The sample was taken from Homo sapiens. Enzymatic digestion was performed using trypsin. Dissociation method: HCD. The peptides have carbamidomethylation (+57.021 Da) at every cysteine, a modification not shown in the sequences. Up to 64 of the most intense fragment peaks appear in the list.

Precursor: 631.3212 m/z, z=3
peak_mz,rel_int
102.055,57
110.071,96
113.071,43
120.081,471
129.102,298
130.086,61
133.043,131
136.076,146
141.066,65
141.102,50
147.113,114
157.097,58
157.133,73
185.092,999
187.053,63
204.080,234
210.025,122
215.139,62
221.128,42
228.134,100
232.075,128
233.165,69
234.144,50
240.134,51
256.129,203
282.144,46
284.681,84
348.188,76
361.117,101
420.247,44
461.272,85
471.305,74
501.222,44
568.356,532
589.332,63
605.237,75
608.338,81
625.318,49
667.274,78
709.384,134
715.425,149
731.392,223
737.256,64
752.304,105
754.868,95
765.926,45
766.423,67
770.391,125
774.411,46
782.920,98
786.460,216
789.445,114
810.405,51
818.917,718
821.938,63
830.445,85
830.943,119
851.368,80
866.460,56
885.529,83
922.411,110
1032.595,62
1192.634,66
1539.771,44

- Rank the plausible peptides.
  [+42.0106]-AAAPPSYCFVAFPPRAK - 0.99

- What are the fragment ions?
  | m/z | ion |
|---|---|
| 120.081 | imm F |
| 129.102 | y1-H2O |
| 130.086 | y1-NH3 |
| 133.043 | imm C(cam) |
| 136.076 | imm Y |
| 147.113 | y1 |
| 157.097 | a2 |
| 185.092 | b2 |
| 228.134 | a3 |
| 240.134 | int AAP |
| 256.129 | b3 |
| 282.144 | int PPS |
| 284.681 | y5²⁺ |
| 471.305 | y4 |
| 568.356 | y5 |
| 605.237 | int PPSYC |
| 625.318 | prec-H2O³⁺ |
| 715.425 | y6 |
| 752.304 | int PPSYCF |
| 770.391 | y13²⁺ |
| 786.460 | y7 |
| 810.405 | y14-NH3²⁺ |
| 818.917 | y14²⁺ |
| 885.529 | y8 |
| 1032.595 | y9 |
| 1192.634 | y10 |
| 1539.771 | y13 |

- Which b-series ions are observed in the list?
  b2 and b3.

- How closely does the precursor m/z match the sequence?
  Computed m/z 631.3223, giving -1.7 ppm error.

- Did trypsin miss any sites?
  The missed-cleavage count is 1, with no cut after R15.

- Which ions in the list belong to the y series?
  y1, y4, y5, y6, y7, y8, y9, y10, y13 and y14.